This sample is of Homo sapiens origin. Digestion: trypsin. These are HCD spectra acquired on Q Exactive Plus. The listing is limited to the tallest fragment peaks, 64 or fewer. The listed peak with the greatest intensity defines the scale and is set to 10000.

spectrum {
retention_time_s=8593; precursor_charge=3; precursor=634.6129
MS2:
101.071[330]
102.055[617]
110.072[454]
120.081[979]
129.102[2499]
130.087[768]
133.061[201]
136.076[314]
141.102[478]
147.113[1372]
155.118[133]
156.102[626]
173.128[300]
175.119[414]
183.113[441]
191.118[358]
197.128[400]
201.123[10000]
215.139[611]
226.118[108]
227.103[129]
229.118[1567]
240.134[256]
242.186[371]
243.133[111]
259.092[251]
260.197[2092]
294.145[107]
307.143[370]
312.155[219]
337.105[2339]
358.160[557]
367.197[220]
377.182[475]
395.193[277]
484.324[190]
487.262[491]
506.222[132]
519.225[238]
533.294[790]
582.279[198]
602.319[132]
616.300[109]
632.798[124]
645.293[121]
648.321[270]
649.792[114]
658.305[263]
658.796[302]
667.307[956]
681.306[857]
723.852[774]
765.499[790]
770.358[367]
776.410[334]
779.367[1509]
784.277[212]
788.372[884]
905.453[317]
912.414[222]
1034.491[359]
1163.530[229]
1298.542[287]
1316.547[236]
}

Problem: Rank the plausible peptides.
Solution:
1. DIEIS[+79.9663]TEEEKDTGDLK | highly likely, 95%

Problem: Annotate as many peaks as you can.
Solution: immonium E = 102.055, y1-H2O = 129.102, y1-NH3 = 130.087, y1 = 147.113, a2 = 201.123, int(IE-CO) = 215.139, b2 = 229.118, y2-H2O = 242.186, int(IE) = 243.133, int(EE) = 259.092, y2 = 260.197, b3 = 358.160, y5 = 533.294, y10++ = 582.279, y11++ = 632.798, y6 = 648.321, y12-H3PO4++ = 667.307, y13-H3PO4++ = 723.852, b7-H3PO4 = 770.358, y7 = 776.410, y14-H3PO4++ = 788.372, y8 = 905.453, y9 = 1034.491, y10 = 1163.530

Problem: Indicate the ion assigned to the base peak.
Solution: The peak at m/z 201.123 belongs to a2, i.e. the first 2 residues (DI), charge 1+, minus CO.

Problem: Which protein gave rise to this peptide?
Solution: La-related protein 7 (LARP7, Q4G0J3), residues 333 to 348.

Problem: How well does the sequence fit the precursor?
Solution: The error is -1.2 ppm relative to the theoretical m/z of 634.6136.